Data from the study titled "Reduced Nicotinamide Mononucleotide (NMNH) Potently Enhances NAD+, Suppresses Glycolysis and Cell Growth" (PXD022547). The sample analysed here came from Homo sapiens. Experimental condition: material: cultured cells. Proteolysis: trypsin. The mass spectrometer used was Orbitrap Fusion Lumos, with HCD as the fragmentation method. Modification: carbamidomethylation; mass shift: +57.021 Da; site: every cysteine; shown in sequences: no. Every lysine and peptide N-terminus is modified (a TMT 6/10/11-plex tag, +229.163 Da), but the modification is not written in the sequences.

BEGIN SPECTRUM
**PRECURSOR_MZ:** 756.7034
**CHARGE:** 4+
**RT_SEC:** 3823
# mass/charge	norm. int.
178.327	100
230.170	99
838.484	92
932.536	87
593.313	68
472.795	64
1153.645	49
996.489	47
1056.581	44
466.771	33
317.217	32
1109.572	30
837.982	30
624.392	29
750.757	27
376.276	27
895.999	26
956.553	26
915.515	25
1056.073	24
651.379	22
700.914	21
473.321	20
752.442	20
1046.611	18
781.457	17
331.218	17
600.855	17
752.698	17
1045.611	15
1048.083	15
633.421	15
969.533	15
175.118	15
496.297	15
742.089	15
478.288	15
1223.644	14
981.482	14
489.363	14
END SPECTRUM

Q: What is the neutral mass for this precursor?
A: M = (m/z − 1.00728) × 4 = 3022.784 Da.

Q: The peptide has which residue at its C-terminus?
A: Lysine (K).

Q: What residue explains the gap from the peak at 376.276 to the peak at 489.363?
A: Taking the difference yields 113.087, in agreement with leucine or isoleucine (L/I), residue mass 113.084.

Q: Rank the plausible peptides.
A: LKEDQQTVLKPQFYEIK
Confidence: very high, 99%

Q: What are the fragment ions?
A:
230.170,whole tag
376.276,y(1)
472.795,b(4)(2+)
489.363,y(2)
600.855,b(6)(2+)
624.392,b(10)(3+)
651.379,b(7)(2+)
700.914,b(8)(2+)
752.442,prec-NH3(4+)
752.698,prec-NH3(4+) isotope
781.457,y(4)
1153.645,y(7)

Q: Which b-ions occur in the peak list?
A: b4, b6, b7, b8 and b10.

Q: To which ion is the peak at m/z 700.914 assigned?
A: Ion b(8)(2+) is the peak at m/z 700.914: the first 8 residues (LKEDQQTV), charge 2+.

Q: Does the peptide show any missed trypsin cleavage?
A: Yes: after K2 (1 in all).

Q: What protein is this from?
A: Nucleolar protein 10 (NOL10, Q9BSC4), residues 580 to 596.